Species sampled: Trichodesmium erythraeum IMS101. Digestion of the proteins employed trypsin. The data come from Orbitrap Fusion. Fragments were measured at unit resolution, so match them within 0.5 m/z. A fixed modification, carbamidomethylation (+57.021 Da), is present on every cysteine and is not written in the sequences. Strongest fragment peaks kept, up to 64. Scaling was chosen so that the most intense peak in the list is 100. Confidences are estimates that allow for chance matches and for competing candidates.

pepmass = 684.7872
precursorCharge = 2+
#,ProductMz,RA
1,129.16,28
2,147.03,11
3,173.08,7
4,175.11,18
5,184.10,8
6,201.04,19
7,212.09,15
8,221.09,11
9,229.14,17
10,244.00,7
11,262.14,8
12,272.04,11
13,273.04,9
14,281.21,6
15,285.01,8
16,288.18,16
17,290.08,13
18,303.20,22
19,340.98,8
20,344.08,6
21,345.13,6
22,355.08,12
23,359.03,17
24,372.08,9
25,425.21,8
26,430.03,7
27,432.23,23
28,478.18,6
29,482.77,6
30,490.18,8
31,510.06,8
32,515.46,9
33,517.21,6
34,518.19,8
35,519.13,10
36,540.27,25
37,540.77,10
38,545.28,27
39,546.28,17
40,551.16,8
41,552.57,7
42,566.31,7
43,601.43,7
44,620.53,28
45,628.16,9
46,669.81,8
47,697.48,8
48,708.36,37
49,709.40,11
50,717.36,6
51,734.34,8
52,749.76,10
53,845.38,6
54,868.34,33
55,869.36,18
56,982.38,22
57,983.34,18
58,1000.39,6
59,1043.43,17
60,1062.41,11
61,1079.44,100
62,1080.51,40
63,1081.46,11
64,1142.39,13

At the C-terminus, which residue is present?
Arginine (R).

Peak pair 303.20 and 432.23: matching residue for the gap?
Difference 129.03, in line with glutamate (E) (residue mass 129.04).

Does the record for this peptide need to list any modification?
No reportable modification.

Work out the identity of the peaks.
1079.44: y9
1080.51: y9+i
708.36: y6
868.34: y7
620.53: y10^2
545.28: y5
540.27: y9^2
432.23: y4
303.20: y3
982.38: y8
869.36: y7+i
175.11: y1
229.14: y2-NH3
359.03: a3
290.08: b2
709.40: y6+i
272.04: b2-H2O
1062.41: y9-NH3
262.14: a2
482.77: y8-H2O^2

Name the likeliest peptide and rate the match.
ECPNCYLEGAR 0.99

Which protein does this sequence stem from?
Pentapeptide repeat (Tery_1987, Q113T6), residues 18 to 28.

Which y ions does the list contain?
y1, y3, y4, y5, y6, y7, y8, y9 and y10.

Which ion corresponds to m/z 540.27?
m/z 540.27, ion y9^2, the last 9 residues (PNCYLEGAR), charge 2+.

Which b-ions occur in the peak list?
b2.